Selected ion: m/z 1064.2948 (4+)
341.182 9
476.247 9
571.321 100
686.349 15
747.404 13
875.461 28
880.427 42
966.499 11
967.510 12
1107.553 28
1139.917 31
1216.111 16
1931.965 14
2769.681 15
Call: AVIGSTYM[Oxidation]LTQDEVLWEKELPSGVEELLNLGHDPLADR
Probability correct: 0.60
Interpreted peaks: internal-PSGV (341.182), y5 (571.321), y6 (686.349), y8 (880.427), y18^2 (966.499), y10 (1107.553), y22^2 (1216.111), y18 (1931.965)

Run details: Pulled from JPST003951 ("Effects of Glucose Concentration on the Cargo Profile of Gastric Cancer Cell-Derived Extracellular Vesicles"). Sample source (organism): Mus musculus. Recorded for this sample: strain: GAN-KP gastric cancer cells; material: extracellular vesicles from conditioned medium. The digest was prepared with trypsin. The instrument in this experiment was Q Exactive.